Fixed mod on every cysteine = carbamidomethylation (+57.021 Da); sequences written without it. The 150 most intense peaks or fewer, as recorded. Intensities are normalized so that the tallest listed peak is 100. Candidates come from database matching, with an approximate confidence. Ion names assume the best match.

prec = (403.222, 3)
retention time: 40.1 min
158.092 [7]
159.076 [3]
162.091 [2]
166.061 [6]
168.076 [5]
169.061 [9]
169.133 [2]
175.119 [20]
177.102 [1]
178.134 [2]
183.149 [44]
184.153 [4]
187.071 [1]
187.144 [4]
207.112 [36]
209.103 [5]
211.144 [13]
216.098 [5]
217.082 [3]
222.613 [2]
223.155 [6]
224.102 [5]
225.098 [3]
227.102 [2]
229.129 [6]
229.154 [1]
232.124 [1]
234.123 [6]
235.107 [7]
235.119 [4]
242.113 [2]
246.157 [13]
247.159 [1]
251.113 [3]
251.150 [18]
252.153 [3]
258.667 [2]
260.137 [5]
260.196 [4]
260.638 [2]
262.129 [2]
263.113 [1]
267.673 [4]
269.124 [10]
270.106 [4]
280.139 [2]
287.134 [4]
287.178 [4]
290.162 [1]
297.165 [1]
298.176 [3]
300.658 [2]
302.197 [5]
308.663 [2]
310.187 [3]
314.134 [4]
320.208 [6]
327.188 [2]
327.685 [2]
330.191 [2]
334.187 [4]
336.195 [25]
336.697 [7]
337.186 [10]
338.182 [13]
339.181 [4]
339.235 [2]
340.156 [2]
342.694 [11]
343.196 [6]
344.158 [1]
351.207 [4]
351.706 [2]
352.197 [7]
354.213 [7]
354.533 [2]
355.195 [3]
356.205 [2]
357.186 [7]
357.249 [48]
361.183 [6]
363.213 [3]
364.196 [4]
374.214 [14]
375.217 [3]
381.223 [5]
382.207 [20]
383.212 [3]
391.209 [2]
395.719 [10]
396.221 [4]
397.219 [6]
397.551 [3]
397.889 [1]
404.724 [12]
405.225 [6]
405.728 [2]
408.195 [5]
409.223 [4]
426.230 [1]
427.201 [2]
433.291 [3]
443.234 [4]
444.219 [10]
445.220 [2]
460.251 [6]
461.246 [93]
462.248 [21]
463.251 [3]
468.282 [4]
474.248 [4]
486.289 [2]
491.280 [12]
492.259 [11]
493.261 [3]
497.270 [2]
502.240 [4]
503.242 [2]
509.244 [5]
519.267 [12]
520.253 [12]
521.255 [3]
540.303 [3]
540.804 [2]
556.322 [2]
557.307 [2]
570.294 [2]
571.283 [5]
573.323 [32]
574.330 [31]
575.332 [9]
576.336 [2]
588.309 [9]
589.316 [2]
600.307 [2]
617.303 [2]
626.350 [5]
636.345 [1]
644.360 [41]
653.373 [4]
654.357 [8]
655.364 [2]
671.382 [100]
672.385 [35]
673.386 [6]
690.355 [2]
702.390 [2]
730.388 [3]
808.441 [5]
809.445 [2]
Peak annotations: a2 (158.092); int GT (159.076); b2-H2O (168.076); b2-NH3 (169.061); y1 (175.119); int PI-CO (183.149); int PI-CO isotope (184.153); int PI (211.144); int SQ (216.098); y4-NH3 2+ (222.613); int LH-CO (223.155); y2-NH3 (229.129); int HP (235.119); y2 (246.157); y2 isotope (247.159); int LH (251.150); int LH isotope (252.153); b5-H2O 2+ (260.137); b5-H2O 2+ isotope (260.638); b3-H2O (269.124); b3-NH3 (270.106); b3 (287.134); int PIS (298.176); b6-H2O 2+ (308.663); y6-H2O 2+ (327.188); y6-NH3 2+ (327.685); int TLH-H2O (334.187); y6 2+ (336.195); y6 2+ isotope (336.697); int TLH (352.197); y3-H2O (356.205); y3-NH3 (357.186); y3 (374.214); y3 isotope (375.217); b4-H2O (382.207); b4-H2O isotope (383.212); y7-H2O 2+ (395.719); y7-H2O 2+ isotope (396.221); p-H2O 3+ (397.219); p-H2O 3+ isotope (397.551); p-H2O 3+ 2nd isotope (397.889); y4-H2O (443.234); y4-NH3 (444.219); y4-NH3 isotope (445.220); y4 (461.246); y4 isotope (462.248); y4 2nd isotope (463.251); int PISQA (497.270); b5-H2O (519.267); b5-NH3 (520.253); b5-NH3 isotope (521.255); y10 2+ (540.303); y10 2+ isotope (540.804); y5-H2O (556.322); y5-NH3 (557.307); b6-NH3 (617.303); y6-H2O (653.373); y6-NH3 (654.357); y6-NH3 isotope (655.364); y6 (671.382); y6 isotope (672.385); y6 2nd isotope (673.386); b7-NH3 (730.388); y7 (808.441); y7 isotope (809.445)
Hits: {"QGTLHPISQAR": "99%"}
PTMs: none; Formula: C51H86N18O16; Calculated mass: 1206.6469 Da; Backbone bonds with an ion: 8 of 10; Protein match: Phenylalanine--tRNA ligase alpha subunit (pheS, Q5LMG9); Taxon: Ruegeria pomeroyi; Measured neutral mass: 1206.644 Da; Stretches of unproven order: G2-T3, P6-I7

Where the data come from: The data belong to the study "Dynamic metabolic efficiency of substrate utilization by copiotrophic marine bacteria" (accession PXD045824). The study covers Alteromonas macleodii and Ruegeria pomeroyi DSS-3. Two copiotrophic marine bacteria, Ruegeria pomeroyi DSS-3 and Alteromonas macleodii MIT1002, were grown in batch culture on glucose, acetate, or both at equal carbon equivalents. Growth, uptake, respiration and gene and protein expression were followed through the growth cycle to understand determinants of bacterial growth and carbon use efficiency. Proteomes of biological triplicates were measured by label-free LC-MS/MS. Protein extracts, tryptic digest; trap and C18 Reprosil-Gold nanoLC column, 190 min formic acid/acetonitrile gradient; Orbitrap Fusion, orbitrap MS1 at 240000 resolution, data-dependent ion-trap MS/MS, label-free. The sample: strain: DSS-3; material: cells; medium: acetate. Protease for the digest: trypsin. The instrument in this experiment was Orbitrap Fusion.